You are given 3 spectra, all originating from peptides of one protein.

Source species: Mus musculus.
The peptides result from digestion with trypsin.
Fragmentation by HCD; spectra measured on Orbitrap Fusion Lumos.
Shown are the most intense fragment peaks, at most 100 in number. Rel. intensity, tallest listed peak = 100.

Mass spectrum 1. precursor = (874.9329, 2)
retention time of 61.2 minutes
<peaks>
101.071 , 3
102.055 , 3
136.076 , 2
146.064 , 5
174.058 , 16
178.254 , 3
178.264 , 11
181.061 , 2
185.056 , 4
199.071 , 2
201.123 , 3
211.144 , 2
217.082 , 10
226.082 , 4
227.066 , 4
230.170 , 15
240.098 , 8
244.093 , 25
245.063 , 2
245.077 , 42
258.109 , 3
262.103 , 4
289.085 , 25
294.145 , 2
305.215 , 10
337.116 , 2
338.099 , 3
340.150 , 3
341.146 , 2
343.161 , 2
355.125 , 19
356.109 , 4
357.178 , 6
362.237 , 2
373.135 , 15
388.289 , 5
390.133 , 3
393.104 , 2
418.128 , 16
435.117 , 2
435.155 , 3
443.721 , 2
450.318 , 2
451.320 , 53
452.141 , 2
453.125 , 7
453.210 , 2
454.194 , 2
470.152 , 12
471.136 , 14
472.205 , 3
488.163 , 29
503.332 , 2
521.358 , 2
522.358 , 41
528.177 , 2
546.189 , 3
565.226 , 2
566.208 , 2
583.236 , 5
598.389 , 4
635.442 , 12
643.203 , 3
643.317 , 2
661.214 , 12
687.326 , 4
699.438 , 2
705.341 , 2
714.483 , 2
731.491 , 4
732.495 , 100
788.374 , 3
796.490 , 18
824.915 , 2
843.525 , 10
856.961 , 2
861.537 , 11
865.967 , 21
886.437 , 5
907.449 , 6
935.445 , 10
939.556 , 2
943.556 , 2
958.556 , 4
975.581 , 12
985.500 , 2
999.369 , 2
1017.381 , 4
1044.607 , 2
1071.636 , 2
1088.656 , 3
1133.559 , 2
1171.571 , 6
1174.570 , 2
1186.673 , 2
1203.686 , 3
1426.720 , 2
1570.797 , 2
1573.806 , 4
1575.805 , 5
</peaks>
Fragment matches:
m/z 732.495: y4
m/z 451.320: y1
m/z 245.077: DE internal
m/z 522.358: y2
m/z 488.163: DEQD internal
m/z 244.093: QD internal
m/z 289.085: b2
m/z 355.125: DEQ-H2O internal
m/z 418.128: b3
m/z 174.058: b1
m/z 373.135: DEQ internal
m/z 975.581: y6
m/z 661.214: b5
m/z 635.442: y3
m/z 861.537: y5
m/z 305.215: whole tag
m/z 843.525: y5-H2O
m/z 217.082: DE-CO internal
m/z 240.098: EQ-H2O internal
m/z 357.178: QDL internal
m/z 146.064: a1
m/z 958.556: y6-NH3
m/z 227.066: DE-H2O internal
m/z 1017.381: b8
m/z 472.205: DLNE internal
m/z 643.203: b5-H2O
m/z 546.189: b4
m/z 390.133: a3
m/z 1203.686: y8
m/z 102.055: imm. E
m/z 1088.656: y7
m/z 101.071: imm. Q
m/z 258.109: EQ internal
m/z 1071.636: y7-NH3
m/z 343.161: DLN internal
m/z 999.369: b8-H2O
m/z 211.144: PL internal
m/z 528.177: b4-H2O
m/z 341.146: NEP internal
m/z 714.483: y4-H2O
m/z 1186.673: y8-NH3
Putative IDs:
1. [+42.0106]-MDEQDLNEPLAK[+304.2071], 90%

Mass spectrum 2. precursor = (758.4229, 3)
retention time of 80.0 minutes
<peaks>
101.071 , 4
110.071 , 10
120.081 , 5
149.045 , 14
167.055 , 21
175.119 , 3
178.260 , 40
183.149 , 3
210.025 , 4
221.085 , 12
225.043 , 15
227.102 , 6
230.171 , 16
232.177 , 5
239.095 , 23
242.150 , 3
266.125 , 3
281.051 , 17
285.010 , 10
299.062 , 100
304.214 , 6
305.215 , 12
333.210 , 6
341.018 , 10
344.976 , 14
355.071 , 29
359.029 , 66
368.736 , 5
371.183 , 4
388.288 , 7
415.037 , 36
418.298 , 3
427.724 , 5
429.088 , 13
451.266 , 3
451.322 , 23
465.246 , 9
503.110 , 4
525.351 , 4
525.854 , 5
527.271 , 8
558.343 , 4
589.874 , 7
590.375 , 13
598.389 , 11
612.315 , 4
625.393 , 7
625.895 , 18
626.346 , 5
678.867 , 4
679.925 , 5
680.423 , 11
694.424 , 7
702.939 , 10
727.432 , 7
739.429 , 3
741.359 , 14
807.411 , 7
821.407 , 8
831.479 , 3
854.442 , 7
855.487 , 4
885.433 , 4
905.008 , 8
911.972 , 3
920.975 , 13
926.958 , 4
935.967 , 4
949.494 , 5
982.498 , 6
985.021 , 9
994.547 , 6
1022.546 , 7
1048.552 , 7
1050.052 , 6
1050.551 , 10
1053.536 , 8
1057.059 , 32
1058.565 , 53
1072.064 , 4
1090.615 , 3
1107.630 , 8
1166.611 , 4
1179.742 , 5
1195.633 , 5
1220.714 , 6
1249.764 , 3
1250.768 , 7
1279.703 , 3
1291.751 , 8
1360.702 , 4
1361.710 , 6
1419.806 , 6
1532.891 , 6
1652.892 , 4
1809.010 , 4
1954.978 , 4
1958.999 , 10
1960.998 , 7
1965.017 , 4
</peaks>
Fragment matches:
m/z 451.322: y1
m/z 741.359: b3
m/z 305.215: whole tag
m/z 465.246: b1
m/z 1053.536: b6
m/z 905.008: y12²⁺
m/z 1107.630: y6
m/z 1291.751: y8
m/z 854.442: b4
m/z 1419.806: y9
m/z 1532.891: y10
m/z 1220.714: y7
m/z 982.498: b5
m/z 304.214: y2²⁺
m/z 994.547: y5
m/z 368.736: y3²⁺
m/z 120.081: imm. F
m/z 1809.010: y12
m/z 612.315: b2
m/z 101.071: imm. Q
m/z 1166.611: b7
m/z 1279.703: b8
m/z 911.972: b12²⁺
m/z 1090.615: y6-NH3
m/z 831.479: y11²⁺
Putative IDs:
1. [+304.2071]-C[+57.0215]FELQALLEEERK[+304.2071], 99%

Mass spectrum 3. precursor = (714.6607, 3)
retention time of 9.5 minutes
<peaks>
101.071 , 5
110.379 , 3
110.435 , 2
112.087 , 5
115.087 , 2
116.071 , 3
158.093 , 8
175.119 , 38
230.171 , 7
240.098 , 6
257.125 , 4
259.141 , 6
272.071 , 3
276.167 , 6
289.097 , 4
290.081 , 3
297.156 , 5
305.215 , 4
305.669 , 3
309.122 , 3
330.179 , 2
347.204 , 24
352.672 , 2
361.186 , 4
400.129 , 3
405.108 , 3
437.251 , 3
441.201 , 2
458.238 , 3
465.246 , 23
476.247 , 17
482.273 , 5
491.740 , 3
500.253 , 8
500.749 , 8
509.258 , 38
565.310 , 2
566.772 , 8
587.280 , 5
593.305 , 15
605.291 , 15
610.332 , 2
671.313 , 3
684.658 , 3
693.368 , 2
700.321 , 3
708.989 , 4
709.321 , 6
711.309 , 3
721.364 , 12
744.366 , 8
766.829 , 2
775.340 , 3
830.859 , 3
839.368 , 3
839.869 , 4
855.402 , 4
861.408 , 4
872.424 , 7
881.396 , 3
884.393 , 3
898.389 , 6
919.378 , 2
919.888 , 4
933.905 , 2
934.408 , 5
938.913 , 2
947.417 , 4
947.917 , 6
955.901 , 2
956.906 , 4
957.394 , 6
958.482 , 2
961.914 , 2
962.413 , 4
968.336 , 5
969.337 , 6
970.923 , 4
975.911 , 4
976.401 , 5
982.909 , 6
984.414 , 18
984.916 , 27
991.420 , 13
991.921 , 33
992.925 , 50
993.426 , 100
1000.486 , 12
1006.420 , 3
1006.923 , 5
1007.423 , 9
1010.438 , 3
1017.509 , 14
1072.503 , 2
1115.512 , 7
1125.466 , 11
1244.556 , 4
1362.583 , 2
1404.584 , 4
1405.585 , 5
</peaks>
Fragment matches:
m/z 175.119: y1
m/z 509.258: y8²⁺
m/z 347.204: y3
m/z 465.246: b1
m/z 476.247: y4
m/z 593.305: b2
m/z 605.291: y5
m/z 1017.509: y8
m/z 721.364: b3
m/z 1000.486: y8-NH3
m/z 1125.466: b6
m/z 158.093: y1-NH3
m/z 500.749: y8-NH3²⁺
m/z 744.366: y6-NH3
m/z 566.772: y9²⁺
m/z 500.253: y8-H2O²⁺
m/z 872.424: y7-NH3
m/z 1115.512: y9-NH3
m/z 276.167: y2
m/z 709.321: prec-NH3³⁺ M+1
m/z 898.389: b11²⁺
m/z 259.141: y2-NH3
m/z 101.071: imm. Q
m/z 587.280: y5-H2O
m/z 112.087: imm. R-NH3
m/z 934.408: b12²⁺ M+1
m/z 1405.585: y11-NH3 M+1
m/z 1404.584: y11-NH3
m/z 708.989: prec-NH3³⁺
m/z 1244.556: y10-NH3
m/z 839.869: y13²⁺ M+1
m/z 305.215: whole tag
m/z 975.911: b13-NH3²⁺
m/z 257.125: QQ internal
m/z 289.097: QC[+57.0215] internal
m/z 1010.438: b5
m/z 881.396: b4
m/z 437.251: a1
m/z 458.238: y4-H2O
m/z 830.859: y13-NH3²⁺
m/z 775.340: y12²⁺
m/z 272.071: C[+57.0215]E-H2O internal
m/z 405.108: C[+57.0215]ED internal
m/z 290.081: C[+57.0215]E internal
m/z 711.309: y11²⁺
m/z 839.368: y13²⁺
m/z 565.310: a2
m/z 693.368: a3
m/z 933.905: b12²⁺
m/z 330.179: y3-NH3
m/z 766.829: y12-NH3²⁺
Putative IDs:
1. [+304.2071]-C[+57.0215]QQC[+57.0215]EDQQREEATR, 99%

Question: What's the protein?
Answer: Sarcolemmal membrane-associated protein (Slmap, Q3URD3).

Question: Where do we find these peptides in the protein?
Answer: MDEQDLNEPLAK (484-495), CFELQALLEEERK (537-549), CQQCEDQQREEATR (658-671).

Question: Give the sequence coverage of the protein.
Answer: 5% of the protein: 39 of 845 residues.